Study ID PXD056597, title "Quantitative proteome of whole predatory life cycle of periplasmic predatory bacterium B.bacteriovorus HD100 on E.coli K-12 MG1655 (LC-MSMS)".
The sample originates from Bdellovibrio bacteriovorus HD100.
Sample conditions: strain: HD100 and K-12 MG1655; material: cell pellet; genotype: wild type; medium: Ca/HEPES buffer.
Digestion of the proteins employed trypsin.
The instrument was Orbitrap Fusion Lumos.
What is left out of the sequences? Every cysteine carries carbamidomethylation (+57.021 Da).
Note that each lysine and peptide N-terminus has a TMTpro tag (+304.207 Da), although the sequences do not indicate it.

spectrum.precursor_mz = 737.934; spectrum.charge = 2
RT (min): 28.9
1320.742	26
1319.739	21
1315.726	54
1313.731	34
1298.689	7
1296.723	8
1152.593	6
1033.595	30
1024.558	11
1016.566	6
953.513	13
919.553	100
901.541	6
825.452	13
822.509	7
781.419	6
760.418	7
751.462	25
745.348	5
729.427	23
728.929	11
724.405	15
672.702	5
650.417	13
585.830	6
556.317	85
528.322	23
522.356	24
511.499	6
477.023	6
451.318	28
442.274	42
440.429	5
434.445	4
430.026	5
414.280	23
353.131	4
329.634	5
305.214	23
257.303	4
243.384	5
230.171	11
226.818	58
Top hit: HNPATQAK
Confidence: 0.99
Next best: n/a
Modifications: only the fixed ones | Monoisotopic mass: 1473.8549 Da | Bonds covered: 7 of 7 | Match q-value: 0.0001 | Protein's organism: Bdellovibrio bacteriovorus | Observed mass: 1473.853 Da | Order not shown by the fragments: none
Peak identities:
1320.742	26 (unassigned)
1319.739	21 (unassigned)
1315.726	54 (unassigned)
1313.731	34 (unassigned)
1298.689	7 (unassigned)
1296.723	8 (unassigned)
1152.593	6 (unassigned)
1033.595	30 (y7)
1024.558	11 (b7)
1016.566	6 (y7-NH3)
953.513	13 (b6)
919.553	100 (y6)
901.541	6 (y6-H2O)
825.452	13 (b5)
822.509	7 (y5)
781.419	6 (unassigned)
760.418	7 (unassigned)
751.462	25 (y4)
745.348	5 (unassigned)
729.427	23 (parent-NH3++)
728.929	11 (parent-H2O++)
724.405	15 (b4)
672.702	5 (unassigned)
650.417	13 (y3)
585.830	6 (unassigned)
556.317	85 (b2)
528.322	23 (a2)
522.356	24 (y2)
511.499	6 (unassigned)
477.023	6 (unassigned)
451.318	28 (y1)
442.274	42 (b1)
440.429	5 (unassigned)
434.445	4 (unassigned)
430.026	5 (unassigned)
414.280	23 (a1)
353.131	4 (unassigned)
329.634	5 (unassigned)
305.214	23 (cleaved tag)
257.303	4 (unassigned)
243.384	5 (unassigned)
230.171	11 (unassigned)
226.818	58 (unassigned)